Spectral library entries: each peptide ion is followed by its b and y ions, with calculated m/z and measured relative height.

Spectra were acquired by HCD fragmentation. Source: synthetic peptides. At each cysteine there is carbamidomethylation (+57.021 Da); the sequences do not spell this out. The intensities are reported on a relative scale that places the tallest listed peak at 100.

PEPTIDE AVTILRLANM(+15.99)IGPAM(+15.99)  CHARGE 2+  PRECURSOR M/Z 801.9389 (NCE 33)
```
{166.053, 77} [y1];
{171.113, 11} [b2];
{237.090, 23} [y2];
{272.160, 10} [b3];
{334.143, 89} [y3];
{391.165, 100} [y4];
{504.249, 49} [y5];
{550.318, 12} [b10++];
{651.284, 3} [y6];
{654.430, 13} [b6];
{767.514, 7} [b7];
{838.551, 12} [b8];
{952.594, 17} [b9];
{1099.629, 19} [b10];
{1212.713, 23} [b11];
{1269.735, 28} [b12]
```

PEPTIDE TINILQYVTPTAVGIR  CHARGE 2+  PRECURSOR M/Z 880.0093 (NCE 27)
```
{175.119, 3} [y1];
{215.139, 11} [b2];
{288.203, 5} [y2];
{329.182, 56} [b3];
{345.224, 13} [y3];
{442.266, 49} [b4];
{444.293, 5} [y4];
{515.330, 1} [y5];
{555.350, 19} [b5];
{602.838, 1} [y11++];
{659.380, 3} [y12++];
{683.409, 12} [b6];
{713.430, 66} [y7];
{772.943, 1} [y14++];
{814.478, 86} [y8];
{846.472, 15} [b7];
{913.547, 77} [y9];
{945.540, 9} [b8];
{1046.588, 5} [b9];
{1076.610, 95} [y10];
{1204.668, 100} [y11];
{1317.753, 66} [y12];
{1430.837, 9} [y13];
{1544.880, 5} [y14]
```

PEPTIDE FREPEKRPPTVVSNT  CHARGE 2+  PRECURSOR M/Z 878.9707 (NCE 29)
```
{304.177, 44} [b2];
{433.219, 88} [b3];
{659.315, 85} [b5];
{718.904, 25} [b12++];
{762.420, 13} [b13++];
{787.410, 13} [b6];
{805.436, 31} [y14++];
{814.430, 90} [y8];
{819.442, 72} [b14++];
{943.511, 53} [b7];
{1098.627, 100} [y10];
{1324.722, 91} [y12];
{1453.765, 46} [y13]
```

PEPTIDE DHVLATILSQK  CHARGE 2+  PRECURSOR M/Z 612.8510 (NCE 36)
```
{147.113, 7} [y1];
{253.093, 100} [b2];
{275.171, 4} [y2];
{352.162, 40} [b3];
{362.203, 20} [y3];
{465.246, 8} [b4];
{475.287, 12} [y4];
{536.283, 5} [b5];
{555.338, 2} [y10++];
{588.372, 4} [y5];
{637.330, 5} [b6];
{689.419, 7} [y6];
{750.414, 2} [b7];
{760.456, 10} [y7];
{863.499, 1} [b8];
{873.540, 19} [y8];
{972.609, 10} [y9]
```

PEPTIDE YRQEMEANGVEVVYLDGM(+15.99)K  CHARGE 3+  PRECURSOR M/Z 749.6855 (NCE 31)
```
{147.113, 42} [y1];
{294.148, 15} [y2];
{351.170, 35} [y3];
{466.197, 35} [y4];
{540.232, 26} [b9++];
{577.273, 19} [b4];
{579.281, 53} [y5];
{589.767, 9} [b10++];
{654.288, 14} [b11++];
{708.313, 33} [b5];
{742.344, 100} [y6];
{770.372, 9} [y14++];
{837.356, 48} [b6];
{841.412, 65} [y7];
{908.393, 37} [b7];
{940.481, 39} [y8];
{1022.436, 19} [b8];
{1069.523, 51} [y9];
{1079.458, 27} [b9];
{1178.526, 9} [b10];
{1307.568, 23} [b11]
```

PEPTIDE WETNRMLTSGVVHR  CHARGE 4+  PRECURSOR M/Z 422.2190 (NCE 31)
```
{156.593, 12} [y2++];
{175.119, 42} [y1];
{206.127, 24} [y3++];
{255.661, 3} [y4++];
{284.172, 9} [y5++];
{312.178, 72} [y2];
{316.129, 3} [b2];
{327.688, 14} [y6++];
{378.212, 3} [y7++];
{411.246, 100} [y3];
{510.315, 15} [y4];
{635.346, 12} [y11++];
{654.368, 54} [y6];
{685.870, 6} [y12++];
{755.416, 30} [y7];
{1176.547, 2} [b10]
```